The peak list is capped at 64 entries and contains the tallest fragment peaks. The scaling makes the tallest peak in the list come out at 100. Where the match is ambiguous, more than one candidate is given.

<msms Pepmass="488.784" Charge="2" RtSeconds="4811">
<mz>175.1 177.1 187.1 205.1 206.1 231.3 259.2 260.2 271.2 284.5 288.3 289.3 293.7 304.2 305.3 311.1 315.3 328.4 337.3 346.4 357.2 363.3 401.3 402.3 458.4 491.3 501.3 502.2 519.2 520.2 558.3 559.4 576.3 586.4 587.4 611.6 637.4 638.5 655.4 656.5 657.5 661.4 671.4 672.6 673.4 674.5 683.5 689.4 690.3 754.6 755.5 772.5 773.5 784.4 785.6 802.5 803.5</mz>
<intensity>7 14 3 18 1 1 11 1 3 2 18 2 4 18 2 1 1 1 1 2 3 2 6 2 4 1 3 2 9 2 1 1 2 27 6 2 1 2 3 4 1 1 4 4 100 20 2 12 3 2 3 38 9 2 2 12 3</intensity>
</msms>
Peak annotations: [(175.1, "y1"), (288.3, "y2"), (401.3, "y3"), (458.4, "y4"), (586.4, "y5"), (293.7, "y5^2+"), (673.4, "y6"), (772.5, "y7"), (205.1, "b2"), (304.2, "b3"), (519.2, "b5"), (576.3, "b6"), (689.4, "b7"), (802.5, "b8"), (271.2, "y2-17"), (655.4, "y6-18"), (754.6, "y7-18"), (755.5, "y7-17"), (187.1, "b2-18"), (501.3, "b5-18"), (671.4, "b7-18"), (177.1, "a2"), (520.2, "b5 isotope"), (587.4, "y5 isotope"), (674.5, "y6 isotope"), (690.3, "b7 isotope"), (773.5, "y7 isotope"), (803.5, "b8 isotope")]
ID: GFVSQGIIR
Match confidence: 99%
PTMs: none | Molecular formula: C44H73N13O12 | Calculated mass: 975.5502 Da | Measured neutral mass: 975.553 Da | Residues the ladder does not order: G1-F2

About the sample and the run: Sample conditions: organism: Bdellovibrio bacteriovorus; material: cells; extract: sucrose gradient top fraction (soluble cytosolic proteins); method: LTQ Orbitrap Velos, CID, 120 min stepped gradient. Digestion enzyme: trypsin. Fragmentation method: CID. Expect fragment mass errors of up to 0.5 m/z.